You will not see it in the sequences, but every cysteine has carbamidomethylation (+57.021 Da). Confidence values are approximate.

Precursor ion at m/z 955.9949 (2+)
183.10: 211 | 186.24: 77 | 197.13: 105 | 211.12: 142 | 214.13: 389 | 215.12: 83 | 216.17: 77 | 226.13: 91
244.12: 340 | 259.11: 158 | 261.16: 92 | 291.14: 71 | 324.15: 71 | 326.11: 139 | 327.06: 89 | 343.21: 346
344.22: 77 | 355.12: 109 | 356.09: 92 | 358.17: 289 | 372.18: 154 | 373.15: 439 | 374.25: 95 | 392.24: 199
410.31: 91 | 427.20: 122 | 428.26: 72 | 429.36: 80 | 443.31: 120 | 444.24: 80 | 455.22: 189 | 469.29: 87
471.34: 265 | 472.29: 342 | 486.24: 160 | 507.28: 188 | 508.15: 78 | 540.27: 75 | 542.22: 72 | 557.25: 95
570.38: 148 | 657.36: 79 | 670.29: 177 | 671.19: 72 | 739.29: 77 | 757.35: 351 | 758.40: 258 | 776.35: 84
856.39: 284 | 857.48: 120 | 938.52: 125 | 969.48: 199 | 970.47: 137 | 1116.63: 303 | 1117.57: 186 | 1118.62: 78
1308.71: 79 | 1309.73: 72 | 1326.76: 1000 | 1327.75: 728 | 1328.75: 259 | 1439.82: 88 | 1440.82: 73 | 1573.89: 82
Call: VNEELPIFLVSYDTGSK
Certainty: almost certain, 99%
Formula: C87H135N19O29
Monoisotopic mass: 1909.9673 Da
Explained intensity: 55%
Cleavages seen: 12 of 16
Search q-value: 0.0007
Organism: Trypanosoma brucei
Measured neutral mass: 1909.975 Da
Peak labels:
* 186.24 = a2
* 197.13 = b2-NH3
* 214.13 = b2
* 291.14 = y3
* 326.11 = b3-NH3
* 343.21 = b3
* 392.24 = y4
* 455.22 = b4-NH3
* 472.29 = b4
* 507.28 = y5
* 508.15 = y5 M+1
* 557.25 = a5
* 670.29 = y6
* 671.19 = y6 M+1
* 739.29 = y7-H2O
* 757.35 = y7
* 856.39 = y8
* 857.48 = y8 M+1
* 969.48 = y9
* 970.47 = y9 M+1
* 1116.63 = y10
* 1117.57 = y10 M+1
* 1308.71 = y12-H2O
* 1326.76 = y12
* 1327.75 = y12 M+1
* 1439.82 = y13
* 1440.82 = y13 M+1

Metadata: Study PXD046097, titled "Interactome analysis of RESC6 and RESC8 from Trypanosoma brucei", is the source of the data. Species: Trypanosoma brucei. The sample: strain: procyclic form 29-13; material: mitochondrial extract; extract: streptavidin pulldown of biotinylated proteins; genotype: RESC8-TurboID, RESC14 RNAi. The peptides come from proteins digested with trypsin. Fragmentation was carried out by HCD, with Orbitrap Fusion Lumos as the instrument. Fragment m/z values are accurate only to about 0.5.